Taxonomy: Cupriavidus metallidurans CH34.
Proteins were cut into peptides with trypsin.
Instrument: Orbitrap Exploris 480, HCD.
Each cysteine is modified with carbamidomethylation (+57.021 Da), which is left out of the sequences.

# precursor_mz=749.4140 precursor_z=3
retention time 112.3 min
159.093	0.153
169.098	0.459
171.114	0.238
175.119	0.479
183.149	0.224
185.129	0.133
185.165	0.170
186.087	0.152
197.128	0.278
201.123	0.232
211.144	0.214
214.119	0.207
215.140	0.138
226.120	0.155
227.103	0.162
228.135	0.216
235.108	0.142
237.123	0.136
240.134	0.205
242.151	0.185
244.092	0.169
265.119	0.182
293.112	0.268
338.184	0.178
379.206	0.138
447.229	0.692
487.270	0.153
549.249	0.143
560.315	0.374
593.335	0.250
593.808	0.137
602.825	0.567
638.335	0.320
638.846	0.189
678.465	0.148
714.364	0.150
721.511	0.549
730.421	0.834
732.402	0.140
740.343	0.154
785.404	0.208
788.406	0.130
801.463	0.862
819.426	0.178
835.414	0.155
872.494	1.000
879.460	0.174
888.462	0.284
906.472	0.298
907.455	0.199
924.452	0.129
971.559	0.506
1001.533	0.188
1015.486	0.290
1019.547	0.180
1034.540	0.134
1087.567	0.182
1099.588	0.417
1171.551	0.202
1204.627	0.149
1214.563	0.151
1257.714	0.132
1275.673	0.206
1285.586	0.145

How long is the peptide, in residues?
Length: 24 residues.

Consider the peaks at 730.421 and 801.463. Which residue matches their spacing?
The step is 71.042; alanine (A) has residue mass 71.037 and matches it.

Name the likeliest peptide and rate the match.
LTLHGAPESLQGAVAAGILGAGSR (prob. 99%)

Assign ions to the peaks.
{"175.12": "y1+", "447.23": "y5+", "560.32": "y6+", "730.42": "y8+", "801.46": "y9+", "872.49": "y10+", "971.56": "y11+", "215.14": "b2+", "593.34": "b6+", "819.43": "b8+", "906.47": "b9+", "1019.55": "b10+", "1204.63": "b12+", "602.83": "b12++", "1275.67": "b13+", "638.34": "b13++", "197.13": "b2-H2O+", "888.46": "b9-H2O+", "1001.53": "b10-H2O+", "593.81": "b12-H2O++", "169.10": "AP internal", "171.11": "AV internal", "186.09": "QG internal", "201.12": "SL internal", "226.12": "GAP internal", "227.10": "PE internal", "228.14": "GAV internal", "242.15": "LQ internal", "379.21": "LHGA internal"}